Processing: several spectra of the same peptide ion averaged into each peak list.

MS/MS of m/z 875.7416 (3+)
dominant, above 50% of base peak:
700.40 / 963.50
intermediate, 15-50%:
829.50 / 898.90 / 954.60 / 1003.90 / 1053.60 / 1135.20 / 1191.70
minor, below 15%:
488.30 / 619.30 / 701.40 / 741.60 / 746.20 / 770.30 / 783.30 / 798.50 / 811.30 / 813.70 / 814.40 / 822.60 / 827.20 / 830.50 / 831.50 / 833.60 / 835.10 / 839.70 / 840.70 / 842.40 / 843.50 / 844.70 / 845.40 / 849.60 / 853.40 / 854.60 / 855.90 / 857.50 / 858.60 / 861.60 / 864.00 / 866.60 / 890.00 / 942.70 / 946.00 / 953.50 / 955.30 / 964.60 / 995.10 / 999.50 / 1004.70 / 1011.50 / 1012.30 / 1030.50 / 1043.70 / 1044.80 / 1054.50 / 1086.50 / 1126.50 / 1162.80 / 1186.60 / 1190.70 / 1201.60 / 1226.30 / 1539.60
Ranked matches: {"DQLYVTYFGGHEESGLEPDLEAR": "99%"}
PTMs: none
Theoretical neutral mass: 2624.2031 Da
Backbone bonds with an ion: 15 of 22
Source protein: Alanine--tRNA ligase (ala1, O13914)
Position in protein: 136-158
Protein's organism: Schizosaccharomyces pombe
Order not shown by the fragments: D1-Q2, Y7-F8, H11-E13, P18-D19, L20-E21
Fragment matches:
b17 2+: 963.50
y6: 700.40
y7: 829.50
b16 2+: 898.90
y19 2+: 1053.60
y20 2+: 1135.20
b17-H2O 2+: 954.60
y18 2+: 1003.90
y21 2+: 1191.70
y6 isotope: 701.40
y17 2+: 953.50
b13 2+ or y14 2+: 770.30
y15 2+: 798.50
b21 2+: 1190.70
b16-H2O 2+: 890.00
b15 2+: 842.40
y9: 999.50
y7 isotope: 830.50
y10: 1086.50
b8: 1030.50
b5: 619.30
b22 2+: 1226.30
y8: 942.70
b13: 1539.60
y4: 488.30
y13 2+: 741.60

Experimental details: The specimen is from Schizosaccharomyces pombe. Fragmentation = CID. Fragment m/z values are accurate only to about 0.5.